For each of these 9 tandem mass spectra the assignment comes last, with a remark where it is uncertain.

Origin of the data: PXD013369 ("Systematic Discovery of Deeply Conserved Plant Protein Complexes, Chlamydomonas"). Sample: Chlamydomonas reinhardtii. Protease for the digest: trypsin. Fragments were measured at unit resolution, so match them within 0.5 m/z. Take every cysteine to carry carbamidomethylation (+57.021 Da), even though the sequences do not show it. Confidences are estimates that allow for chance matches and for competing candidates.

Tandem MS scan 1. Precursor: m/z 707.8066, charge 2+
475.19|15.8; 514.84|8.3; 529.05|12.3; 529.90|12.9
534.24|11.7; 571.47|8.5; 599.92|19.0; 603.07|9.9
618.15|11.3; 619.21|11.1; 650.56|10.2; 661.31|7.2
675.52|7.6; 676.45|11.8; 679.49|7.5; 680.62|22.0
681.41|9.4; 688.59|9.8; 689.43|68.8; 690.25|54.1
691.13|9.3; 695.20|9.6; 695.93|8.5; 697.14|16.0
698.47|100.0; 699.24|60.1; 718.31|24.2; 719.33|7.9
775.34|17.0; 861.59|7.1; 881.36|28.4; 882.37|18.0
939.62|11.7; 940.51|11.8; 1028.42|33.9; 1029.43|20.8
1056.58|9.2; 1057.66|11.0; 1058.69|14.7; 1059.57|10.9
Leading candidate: DTGIM(+15.99)YGWNEGR
Chance of being right: 0.99
Not ruled out: -
Calculated monoisotopic mass: 1413.5983 Da; From protein: Pherophorin domain-containing protein (CHLRE_14g612633v5, A0A2K3CXE4); Neutral mass: 1413.599 Da; Order not shown by the fragments: N9-R12
Marked peaks:
475.19|15.8 = y4; 514.84|8.3 = y8^2+; 529.05|12.3 = unassigned; 529.90|12.9 = unassigned
534.24|11.7 = b5; 571.47|8.5 = y9^2+; 599.92|19.0 = y10^2+; 603.07|9.9 = unassigned
618.15|11.3 = unassigned; 619.21|11.1 = unassigned; 650.56|10.2 = y11^2+; 661.31|7.2 = y5
675.52|7.6 = unassigned; 676.45|11.8 = unassigned; 679.49|7.5 = unassigned; 680.62|22.0 = unassigned
681.41|9.4 = unassigned; 688.59|9.8 = unassigned; 689.43|68.8 = unassigned; 690.25|54.1 = unassigned
691.13|9.3 = unassigned; 695.20|9.6 = unassigned; 695.93|8.5 = unassigned; 697.14|16.0 = b6
698.47|100.0 = precursor-18^2+; 699.24|60.1 = unassigned; 718.31|24.2 = y6; 719.33|7.9 = y6 isotope
775.34|17.0 = unassigned; 861.59|7.1 = unassigned; 881.36|28.4 = y7; 882.37|18.0 = y7 isotope
939.62|11.7 = unassigned; 940.51|11.8 = b8; 1028.42|33.9 = y8; 1029.43|20.8 = y8 isotope
1056.58|9.2 = unassigned; 1057.66|11.0 = unassigned; 1058.69|14.7 = unassigned; 1059.57|10.9 = unassigned

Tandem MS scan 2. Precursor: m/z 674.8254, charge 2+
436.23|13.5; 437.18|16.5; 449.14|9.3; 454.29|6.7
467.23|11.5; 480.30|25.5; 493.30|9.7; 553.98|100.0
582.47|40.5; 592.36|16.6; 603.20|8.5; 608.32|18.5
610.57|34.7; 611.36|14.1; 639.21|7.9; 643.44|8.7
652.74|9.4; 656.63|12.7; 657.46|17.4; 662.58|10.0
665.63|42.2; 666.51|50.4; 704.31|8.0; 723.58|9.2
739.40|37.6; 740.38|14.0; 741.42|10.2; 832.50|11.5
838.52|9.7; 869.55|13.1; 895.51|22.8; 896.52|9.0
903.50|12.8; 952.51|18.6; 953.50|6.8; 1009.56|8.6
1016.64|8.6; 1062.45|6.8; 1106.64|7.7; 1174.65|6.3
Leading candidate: AGGGPGGGVMQGTFR
Chance of being right: 0.99
Not ruled out: -
Calculated monoisotopic mass: 1347.6354 Da; From protein: ACT domain-containing protein (CHLRE_02g115350v5, A0A2K3E3D6); Neutral mass: 1347.636 Da; Order not shown by the fragments: G12-F14
Marked peaks:
436.23|13.5 = b7-18; 437.18|16.5 = unassigned; 449.14|9.3 = unassigned; 454.29|6.7 = b7
467.23|11.5 = unassigned; 480.30|25.5 = y4; 493.30|9.7 = b8-18; 553.98|100.0 = y11^2+
582.47|40.5 = y12^2+; 592.36|16.6 = b9-18; 603.20|8.5 = unassigned; 608.32|18.5 = y5
610.57|34.7 = unassigned; 611.36|14.1 = unassigned; 639.21|7.9 = y14^2+; 643.44|8.7 = unassigned
652.74|9.4 = unassigned; 656.63|12.7 = unassigned; 657.46|17.4 = unassigned; 662.58|10.0 = unassigned
665.63|42.2 = precursor-18^2+; 666.51|50.4 = unassigned; 704.31|8.0 = unassigned; 723.58|9.2 = unassigned
739.40|37.6 = y6; 740.38|14.0 = y6 isotope; 741.42|10.2 = b10; 832.50|11.5 = unassigned
838.52|9.7 = y7; 869.55|13.1 = b11; 895.51|22.8 = y8; 896.52|9.0 = y8 isotope
903.50|12.8 = unassigned; 952.51|18.6 = y9; 953.50|6.8 = y9 isotope; 1009.56|8.6 = y10
1016.64|8.6 = unassigned; 1062.45|6.8 = unassigned; 1106.64|7.7 = y11; 1174.65|6.3 = b14

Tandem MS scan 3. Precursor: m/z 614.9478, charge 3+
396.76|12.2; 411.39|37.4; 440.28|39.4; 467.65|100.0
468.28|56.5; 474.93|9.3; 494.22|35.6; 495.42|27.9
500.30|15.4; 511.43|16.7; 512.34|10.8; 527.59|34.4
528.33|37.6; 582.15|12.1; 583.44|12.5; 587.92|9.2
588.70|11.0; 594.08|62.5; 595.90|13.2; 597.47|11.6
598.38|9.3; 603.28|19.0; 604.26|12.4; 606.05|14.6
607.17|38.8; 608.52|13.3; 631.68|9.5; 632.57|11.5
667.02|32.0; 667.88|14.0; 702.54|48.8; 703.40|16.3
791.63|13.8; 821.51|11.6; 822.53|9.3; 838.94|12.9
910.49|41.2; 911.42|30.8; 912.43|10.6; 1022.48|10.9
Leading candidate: FDTCLREEGKPMM(+15.99)GR
Chance of being right: 0.50
Not ruled out: FDTCLREEGKPM(+15.99)MGR - 0.40
From protein: 2-oxoglutarate dehydrogenase, mitochondrial (CHLRE_12g537200v5, A0A2K3D581); Neutral mass: 1841.822 Da
Marked peaks (first sequence):
396.76|12.2 = y7^2+; 411.39|37.4 = unassigned; 440.28|39.4 = unassigned; 467.65|100.0 = unassigned
468.28|56.5 = unassigned; 474.93|9.3 = unassigned; 494.22|35.6 = y12^3+; 495.42|27.9 = unassigned
500.30|15.4 = unassigned; 511.43|16.7 = unassigned; 512.34|10.8 = unassigned; 527.59|34.4 = y13^3+
528.33|37.6 = unassigned; 582.15|12.1 = unassigned; 583.44|12.5 = unassigned; 587.92|9.2 = unassigned
588.70|11.0 = unassigned; 594.08|62.5 = unassigned; 595.90|13.2 = unassigned; 597.47|11.6 = unassigned
598.38|9.3 = unassigned; 603.28|19.0 = unassigned; 604.26|12.4 = unassigned; 606.05|14.6 = unassigned
607.17|38.8 = y5; 608.52|13.3 = unassigned; 631.68|9.5 = unassigned; 632.57|11.5 = unassigned
667.02|32.0 = unassigned; 667.88|14.0 = unassigned; 702.54|48.8 = unassigned; 703.40|16.3 = unassigned
791.63|13.8 = unassigned; 821.51|11.6 = unassigned; 822.53|9.3 = unassigned; 838.94|12.9 = unassigned
910.49|41.2 = unassigned; 911.42|30.8 = unassigned; 912.43|10.6 = unassigned; 1022.48|10.9 = unassigned

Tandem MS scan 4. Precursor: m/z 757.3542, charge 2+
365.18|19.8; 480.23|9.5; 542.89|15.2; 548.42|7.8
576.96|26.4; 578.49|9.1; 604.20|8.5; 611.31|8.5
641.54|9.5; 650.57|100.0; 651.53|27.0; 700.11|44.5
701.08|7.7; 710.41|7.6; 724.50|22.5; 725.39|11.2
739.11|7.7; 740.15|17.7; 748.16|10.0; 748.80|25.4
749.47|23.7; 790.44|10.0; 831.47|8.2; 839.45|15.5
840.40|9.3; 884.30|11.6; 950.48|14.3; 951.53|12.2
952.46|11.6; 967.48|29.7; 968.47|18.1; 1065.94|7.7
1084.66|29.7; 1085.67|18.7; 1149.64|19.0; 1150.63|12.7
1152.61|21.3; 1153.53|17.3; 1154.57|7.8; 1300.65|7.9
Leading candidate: DVFGKQDLMDSMK
Chance of being right: 0.99
Not ruled out: -
Calculated monoisotopic mass: 1512.6953 Da; From protein: amidophosphoribosyltransferase (CHLRE_05g234638v5, A0A2K3DSL4); Neutral mass: 1512.694 Da; Order not shown by the fragments: S11-K13
Marked peaks:
365.18|19.8 = y3; 480.23|9.5 = y4; 542.89|15.2 = unassigned; 548.42|7.8 = y9^2+
576.96|26.4 = y10^2+; 578.49|9.1 = unassigned; 604.20|8.5 = unassigned; 611.31|8.5 = y5
641.54|9.5 = y11-18^2+; 650.57|100.0 = y11^2+; 651.53|27.0 = unassigned; 700.11|44.5 = y12^2+
701.08|7.7 = unassigned; 710.41|7.6 = unassigned; 724.50|22.5 = y6; 725.39|11.2 = y6 isotope
739.11|7.7 = unassigned; 740.15|17.7 = unassigned; 748.16|10.0 = unassigned; 748.80|25.4 = unassigned
749.47|23.7 = unassigned; 790.44|10.0 = b7; 831.47|8.2 = unassigned; 839.45|15.5 = y7
840.40|9.3 = y7 isotope; 884.30|11.6 = unassigned; 950.48|14.3 = y8-17; 951.53|12.2 = unassigned
952.46|11.6 = unassigned; 967.48|29.7 = y8; 968.47|18.1 = y8 isotope; 1065.94|7.7 = unassigned
1084.66|29.7 = unassigned; 1085.67|18.7 = unassigned; 1149.64|19.0 = b10; 1150.63|12.7 = b10 isotope
1152.61|21.3 = y10; 1153.53|17.3 = y10 isotope; 1154.57|7.8 = unassigned; 1300.65|7.9 = unassigned

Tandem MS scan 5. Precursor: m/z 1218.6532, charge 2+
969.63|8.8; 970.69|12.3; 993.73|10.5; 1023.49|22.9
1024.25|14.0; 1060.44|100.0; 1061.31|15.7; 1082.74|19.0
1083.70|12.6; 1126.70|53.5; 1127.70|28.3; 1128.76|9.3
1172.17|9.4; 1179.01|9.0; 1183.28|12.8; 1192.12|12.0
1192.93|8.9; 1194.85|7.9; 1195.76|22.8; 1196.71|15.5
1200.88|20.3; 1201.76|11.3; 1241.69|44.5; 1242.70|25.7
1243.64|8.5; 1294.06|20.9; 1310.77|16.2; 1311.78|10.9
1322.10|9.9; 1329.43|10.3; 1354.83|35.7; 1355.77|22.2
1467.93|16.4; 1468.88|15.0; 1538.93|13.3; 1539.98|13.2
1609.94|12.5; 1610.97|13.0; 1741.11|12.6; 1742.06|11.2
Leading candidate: FGLPPALMAALIDPEALAAQEAAR
Chance of being right: 0.90
Not ruled out: -
Calculated monoisotopic mass: 2435.2883 Da; From protein: 3'-5' exonuclease domain-containing protein (CHLRE_02g083900v5, A0A2K3E0R8); Neutral mass: 2435.292 Da; Order not shown by the fragments: F1-L3, P4-L7, P14-R24
Marked peaks:
969.63|8.8 = b10; 970.69|12.3 = unassigned; 993.73|10.5 = unassigned; 1023.49|22.9 = unassigned
1024.25|14.0 = unassigned; 1060.44|100.0 = y21^2+; 1061.31|15.7 = unassigned; 1082.74|19.0 = b11
1083.70|12.6 = b11 isotope; 1126.70|53.5 = y11; 1127.70|28.3 = y11 isotope; 1128.76|9.3 = unassigned
1172.17|9.4 = unassigned; 1179.01|9.0 = unassigned; 1183.28|12.8 = unassigned; 1192.12|12.0 = unassigned
1192.93|8.9 = unassigned; 1194.85|7.9 = unassigned; 1195.76|22.8 = b12; 1196.71|15.5 = b12 isotope
1200.88|20.3 = unassigned; 1201.76|11.3 = unassigned; 1241.69|44.5 = y12; 1242.70|25.7 = y12 isotope
1243.64|8.5 = unassigned; 1294.06|20.9 = unassigned; 1310.77|16.2 = b13; 1311.78|10.9 = b13 isotope
1322.10|9.9 = unassigned; 1329.43|10.3 = unassigned; 1354.83|35.7 = y13; 1355.77|22.2 = y13 isotope
1467.93|16.4 = y14; 1468.88|15.0 = y14 isotope; 1538.93|13.3 = y15; 1539.98|13.2 = y15 isotope
1609.94|12.5 = y16; 1610.97|13.0 = y16 isotope; 1741.11|12.6 = y17; 1742.06|11.2 = y17 isotope

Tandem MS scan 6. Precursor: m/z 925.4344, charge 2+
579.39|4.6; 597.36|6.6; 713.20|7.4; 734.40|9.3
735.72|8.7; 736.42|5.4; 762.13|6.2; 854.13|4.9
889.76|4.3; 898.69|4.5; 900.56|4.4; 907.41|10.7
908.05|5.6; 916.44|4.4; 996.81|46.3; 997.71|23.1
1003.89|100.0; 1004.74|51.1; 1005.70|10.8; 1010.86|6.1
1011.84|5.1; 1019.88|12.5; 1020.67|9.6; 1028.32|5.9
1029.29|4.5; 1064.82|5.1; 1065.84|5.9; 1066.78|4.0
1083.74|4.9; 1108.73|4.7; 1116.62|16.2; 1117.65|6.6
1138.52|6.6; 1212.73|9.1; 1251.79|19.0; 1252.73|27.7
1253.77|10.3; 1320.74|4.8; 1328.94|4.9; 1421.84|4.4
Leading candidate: HGAYTGFPCLGVEWQK
Chance of being right: 0.90
Not ruled out: -
Calculated monoisotopic mass: 1848.8617 Da; From protein: Protease Do-like PDZ domain-containing protein (CHLRE_13g579901v5, A0A2K3D0A8); Neutral mass: 1848.854 Da; Order not shown by the fragments: H1-Y4, G6-F7, P8-K16
Marked peaks:
579.39|4.6 = unassigned; 597.36|6.6 = unassigned; 713.20|7.4 = unassigned; 734.40|9.3 = b7
735.72|8.7 = unassigned; 736.42|5.4 = unassigned; 762.13|6.2 = unassigned; 854.13|4.9 = unassigned
889.76|4.3 = unassigned; 898.69|4.5 = unassigned; 900.56|4.4 = unassigned; 907.41|10.7 = unassigned
908.05|5.6 = unassigned; 916.44|4.4 = precursor-18^2+; 996.81|46.3 = unassigned; 997.71|23.1 = unassigned
1003.89|100.0 = unassigned; 1004.74|51.1 = unassigned; 1005.70|10.8 = unassigned; 1010.86|6.1 = unassigned
1011.84|5.1 = unassigned; 1019.88|12.5 = unassigned; 1020.67|9.6 = unassigned; 1028.32|5.9 = unassigned
1029.29|4.5 = unassigned; 1064.82|5.1 = unassigned; 1065.84|5.9 = unassigned; 1066.78|4.0 = unassigned
1083.74|4.9 = unassigned; 1108.73|4.7 = unassigned; 1116.62|16.2 = y9; 1117.65|6.6 = y9 isotope
1138.52|6.6 = unassigned; 1212.73|9.1 = unassigned; 1251.79|19.0 = unassigned; 1252.73|27.7 = unassigned
1253.77|10.3 = unassigned; 1320.74|4.8 = y11; 1328.94|4.9 = unassigned; 1421.84|4.4 = y12

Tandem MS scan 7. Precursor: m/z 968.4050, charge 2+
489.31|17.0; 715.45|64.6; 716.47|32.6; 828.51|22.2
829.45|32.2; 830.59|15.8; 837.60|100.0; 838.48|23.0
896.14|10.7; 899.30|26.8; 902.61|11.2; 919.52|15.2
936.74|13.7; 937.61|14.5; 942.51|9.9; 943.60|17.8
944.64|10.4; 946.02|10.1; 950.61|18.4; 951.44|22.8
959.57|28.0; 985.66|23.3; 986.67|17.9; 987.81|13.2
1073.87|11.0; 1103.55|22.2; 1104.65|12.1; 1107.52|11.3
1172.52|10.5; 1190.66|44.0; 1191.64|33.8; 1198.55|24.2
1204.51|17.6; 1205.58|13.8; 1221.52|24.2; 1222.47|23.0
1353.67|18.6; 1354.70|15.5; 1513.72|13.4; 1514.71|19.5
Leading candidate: YVCCYSCNNPETQIK
Chance of being right: 0.99
Not ruled out: -
Calculated monoisotopic mass: 1934.7961 Da; From protein: eIF5Bbm (EIF5Bbp, D5LAU2); Neutral mass: 1934.795 Da; Order not shown by the fragments: Y1-V2, P10-E11, T12-K15
Marked peaks:
489.31|17.0 = y4; 715.45|64.6 = y6; 716.47|32.6 = y6 isotope; 828.51|22.2 = y13-18^2+
829.45|32.2 = y7; 830.59|15.8 = y7 isotope; 837.60|100.0 = y13^2+; 838.48|23.0 = unassigned
896.14|10.7 = unassigned; 899.30|26.8 = unassigned; 902.61|11.2 = unassigned; 919.52|15.2 = unassigned
936.74|13.7 = unassigned; 937.61|14.5 = unassigned; 942.51|9.9 = unassigned; 943.60|17.8 = y8
944.64|10.4 = y8 isotope; 946.02|10.1 = unassigned; 950.61|18.4 = unassigned; 951.44|22.8 = unassigned
959.57|28.0 = precursor-18^2+; 985.66|23.3 = unassigned; 986.67|17.9 = unassigned; 987.81|13.2 = unassigned
1073.87|11.0 = unassigned; 1103.55|22.2 = y9; 1104.65|12.1 = y9 isotope; 1107.52|11.3 = b8
1172.52|10.5 = unassigned; 1190.66|44.0 = y10; 1191.64|33.8 = y10 isotope; 1198.55|24.2 = unassigned
1204.51|17.6 = b9-17; 1205.58|13.8 = b9-17 isotope; 1221.52|24.2 = b9; 1222.47|23.0 = b9 isotope
1353.67|18.6 = y11; 1354.70|15.5 = y11 isotope; 1513.72|13.4 = y12; 1514.71|19.5 = unassigned

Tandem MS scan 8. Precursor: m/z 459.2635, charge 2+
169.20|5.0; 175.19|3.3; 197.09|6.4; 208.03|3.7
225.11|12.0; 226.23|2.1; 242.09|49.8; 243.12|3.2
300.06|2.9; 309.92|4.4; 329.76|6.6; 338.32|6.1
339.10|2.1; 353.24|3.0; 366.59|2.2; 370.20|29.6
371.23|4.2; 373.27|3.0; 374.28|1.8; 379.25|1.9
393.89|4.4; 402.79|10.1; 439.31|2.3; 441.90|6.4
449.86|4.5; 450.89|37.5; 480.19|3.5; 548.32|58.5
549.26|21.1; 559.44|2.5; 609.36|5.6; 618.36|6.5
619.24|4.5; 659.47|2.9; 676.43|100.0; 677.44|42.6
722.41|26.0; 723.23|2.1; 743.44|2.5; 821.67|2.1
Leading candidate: LQQPLYR
Chance of being right: 0.99
Not ruled out: -
Calculated monoisotopic mass: 916.5131 Da; From protein: ATP citrate synthase (CHLRE_02g088600v5, A0A2K3E135); Neutral mass: 916.512 Da; Order not shown by the fragments: P4-L5
Marked peaks:
169.20|5.0 = unassigned; 175.19|3.3 = y1; 197.09|6.4 = unassigned; 208.03|3.7 = unassigned
225.11|12.0 = b2-17; 226.23|2.1 = unassigned; 242.09|49.8 = b2; 243.12|3.2 = unassigned
300.06|2.9 = unassigned; 309.92|4.4 = unassigned; 329.76|6.6 = unassigned; 338.32|6.1 = y2
339.10|2.1 = unassigned; 353.24|3.0 = b3-17; 366.59|2.2 = unassigned; 370.20|29.6 = b3
371.23|4.2 = b3 isotope; 373.27|3.0 = unassigned; 374.28|1.8 = unassigned; 379.25|1.9 = unassigned
393.89|4.4 = unassigned; 402.79|10.1 = y6^2+; 439.31|2.3 = a4; 441.90|6.4 = unassigned
449.86|4.5 = unassigned; 450.89|37.5 = unassigned; 480.19|3.5 = unassigned; 548.32|58.5 = y4
549.26|21.1 = y4 isotope; 559.44|2.5 = unassigned; 609.36|5.6 = unassigned; 618.36|6.5 = unassigned
619.24|4.5 = unassigned; 659.47|2.9 = unassigned; 676.43|100.0 = y5; 677.44|42.6 = y5 isotope
722.41|26.0 = unassigned; 723.23|2.1 = unassigned; 743.44|2.5 = b6; 821.67|2.1 = unassigned

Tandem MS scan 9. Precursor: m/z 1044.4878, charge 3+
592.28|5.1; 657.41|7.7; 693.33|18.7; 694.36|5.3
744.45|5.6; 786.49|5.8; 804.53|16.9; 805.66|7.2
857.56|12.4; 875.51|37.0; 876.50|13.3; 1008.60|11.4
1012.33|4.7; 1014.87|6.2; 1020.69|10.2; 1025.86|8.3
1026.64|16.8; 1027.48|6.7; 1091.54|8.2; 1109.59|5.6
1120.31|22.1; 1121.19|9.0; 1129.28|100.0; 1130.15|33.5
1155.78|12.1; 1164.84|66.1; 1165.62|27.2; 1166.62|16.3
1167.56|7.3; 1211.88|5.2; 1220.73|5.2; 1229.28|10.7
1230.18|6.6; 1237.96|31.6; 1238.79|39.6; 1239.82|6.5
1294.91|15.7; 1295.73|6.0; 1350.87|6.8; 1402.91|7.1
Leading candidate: DVISELFAPYMEDGTIIAGTDSITCNGNK
Chance of being right: 0.90
Not ruled out: -
Calculated monoisotopic mass: 3130.4475 Da; Neutral mass: 3130.442 Da; Order not shown by the fragments: D1-I3, S4-E5, P9-A18, D21-I23, C25-K29
Marked peaks:
592.28|5.1 = y5; 657.41|7.7 = b6; 693.33|18.7 = y6; 694.36|5.3 = y6 isotope
744.45|5.6 = unassigned; 786.49|5.8 = b7-18; 804.53|16.9 = b7; 805.66|7.2 = b7 isotope
857.56|12.4 = b8-18; 875.51|37.0 = b8; 876.50|13.3 = unassigned; 1008.60|11.4 = y9
1012.33|4.7 = b19^2+; 1014.87|6.2 = unassigned; 1020.69|10.2 = unassigned; 1025.86|8.3 = unassigned
1026.64|16.8 = unassigned; 1027.48|6.7 = unassigned; 1091.54|8.2 = y10-18; 1109.59|5.6 = y10
1120.31|22.1 = b21^2+ or y21-18^2+; 1121.19|9.0 = unassigned; 1129.28|100.0 = y21^2+; 1130.15|33.5 = unassigned
1155.78|12.1 = y22-18^2+; 1164.84|66.1 = y22^2+; 1165.62|27.2 = unassigned; 1166.62|16.3 = y11
1167.56|7.3 = y11 isotope; 1211.88|5.2 = unassigned; 1220.73|5.2 = unassigned; 1229.28|10.7 = y23-18^2+
1230.18|6.6 = unassigned; 1237.96|31.6 = y23^2+; 1238.79|39.6 = unassigned; 1239.82|6.5 = unassigned
1294.91|15.7 = y24^2+; 1295.73|6.0 = unassigned; 1350.87|6.8 = unassigned; 1402.91|7.1 = y26^2+